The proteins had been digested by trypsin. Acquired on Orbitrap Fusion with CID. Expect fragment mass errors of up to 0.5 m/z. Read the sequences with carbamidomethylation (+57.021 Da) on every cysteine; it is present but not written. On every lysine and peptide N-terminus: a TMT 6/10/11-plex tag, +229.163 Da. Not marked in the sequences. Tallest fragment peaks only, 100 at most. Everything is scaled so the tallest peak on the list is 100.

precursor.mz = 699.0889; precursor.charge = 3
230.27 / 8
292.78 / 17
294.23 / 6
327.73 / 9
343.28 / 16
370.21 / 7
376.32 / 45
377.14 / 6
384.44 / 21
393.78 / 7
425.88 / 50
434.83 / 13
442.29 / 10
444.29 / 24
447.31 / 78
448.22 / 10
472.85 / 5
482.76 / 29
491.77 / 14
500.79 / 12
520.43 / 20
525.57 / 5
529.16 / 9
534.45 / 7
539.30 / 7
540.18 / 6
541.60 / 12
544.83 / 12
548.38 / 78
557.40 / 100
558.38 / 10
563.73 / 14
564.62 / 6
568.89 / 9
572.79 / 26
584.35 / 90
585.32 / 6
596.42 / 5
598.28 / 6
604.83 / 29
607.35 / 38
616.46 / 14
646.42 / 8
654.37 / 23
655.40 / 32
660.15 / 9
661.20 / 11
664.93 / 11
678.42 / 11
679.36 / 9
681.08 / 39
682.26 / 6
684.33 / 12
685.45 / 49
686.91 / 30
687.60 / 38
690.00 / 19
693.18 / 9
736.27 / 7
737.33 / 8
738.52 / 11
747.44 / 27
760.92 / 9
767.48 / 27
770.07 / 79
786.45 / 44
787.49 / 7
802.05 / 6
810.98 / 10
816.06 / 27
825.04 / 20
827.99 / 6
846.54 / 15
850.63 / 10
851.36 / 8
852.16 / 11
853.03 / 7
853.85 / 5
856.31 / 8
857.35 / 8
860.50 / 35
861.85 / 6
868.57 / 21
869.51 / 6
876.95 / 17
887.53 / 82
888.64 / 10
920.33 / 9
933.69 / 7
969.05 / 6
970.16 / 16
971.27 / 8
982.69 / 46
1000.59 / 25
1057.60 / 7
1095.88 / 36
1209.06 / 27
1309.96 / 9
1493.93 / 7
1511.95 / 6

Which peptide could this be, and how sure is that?
1. LVDPLTNLITTTHAK (0.99)

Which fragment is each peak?
292.78 -> y3++, 343.28 -> b1, 376.32 -> y1, 377.14 -> y1 iso1, 384.44 -> b5++, 393.78 -> y5++, 442.29 -> b2, 447.31 -> y2, 448.22 -> y2 iso1, 491.77 -> b7++, 500.79 -> y7++, 548.38 -> b8++, 557.40 -> b3 or y8++, 584.35 -> y3, 585.32 -> y3 iso1, 604.83 -> b9++, 646.42 -> b10-H2O++, 654.37 -> b4, 655.40 -> b10++, 664.93 -> y10++, 685.45 -> y4, 693.18 -> prec-H2O+++, 747.44 -> b12-H2O++, 767.48 -> b5, 770.07 -> y12++, 786.45 -> y5, 787.49 -> y5 iso1, 816.06 -> b13-H2O++, 825.04 -> b13++, 850.63 -> b6-H2O, 860.50 -> b14++, 868.57 -> b6, 876.95 -> y14++, 887.53 -> y6, 888.64 -> y6 iso1, 982.69 -> b7, 1000.59 -> y7, 1309.96 -> b10, 1493.93 -> b12-H2O, 1511.95 -> b12

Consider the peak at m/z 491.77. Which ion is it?
That peak, m/z 491.77, is b7++: the first 7 residues (LVDPLTN), charge 2+.

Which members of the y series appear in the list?
y1, y2, y3, y4, y5, y6, y7, y10, y12 and y14.

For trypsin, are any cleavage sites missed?
Count: 0.